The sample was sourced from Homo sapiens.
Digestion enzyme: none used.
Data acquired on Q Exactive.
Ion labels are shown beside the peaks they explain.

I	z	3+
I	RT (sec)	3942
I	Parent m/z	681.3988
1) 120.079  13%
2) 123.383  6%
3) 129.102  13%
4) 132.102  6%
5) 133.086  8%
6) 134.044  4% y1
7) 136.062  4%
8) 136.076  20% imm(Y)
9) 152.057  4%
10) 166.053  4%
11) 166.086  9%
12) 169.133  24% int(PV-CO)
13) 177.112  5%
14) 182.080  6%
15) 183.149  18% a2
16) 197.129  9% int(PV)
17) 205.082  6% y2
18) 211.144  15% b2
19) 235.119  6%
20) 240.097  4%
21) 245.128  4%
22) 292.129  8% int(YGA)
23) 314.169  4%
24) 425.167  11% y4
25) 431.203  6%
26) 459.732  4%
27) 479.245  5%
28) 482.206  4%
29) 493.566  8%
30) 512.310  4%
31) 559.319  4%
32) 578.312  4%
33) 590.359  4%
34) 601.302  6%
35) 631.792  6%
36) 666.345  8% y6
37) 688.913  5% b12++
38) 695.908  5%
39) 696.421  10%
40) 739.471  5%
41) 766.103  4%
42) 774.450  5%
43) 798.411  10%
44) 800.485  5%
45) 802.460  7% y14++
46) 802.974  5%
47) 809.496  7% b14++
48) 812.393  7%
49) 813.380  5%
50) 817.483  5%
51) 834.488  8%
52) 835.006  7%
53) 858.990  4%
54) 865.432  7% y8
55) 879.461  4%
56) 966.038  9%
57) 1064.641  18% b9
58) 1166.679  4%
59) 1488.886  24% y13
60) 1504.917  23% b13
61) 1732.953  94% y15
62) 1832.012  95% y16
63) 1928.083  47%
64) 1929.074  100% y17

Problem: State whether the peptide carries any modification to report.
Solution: None to report.

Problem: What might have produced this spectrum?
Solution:
1) LPVEDKIRIIAQKIYGAD: 0.99

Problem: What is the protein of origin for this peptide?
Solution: C-1-tetrahydrofolate synthase, cytoplasmic (MTHFD1, P11586), residues 820 to 837.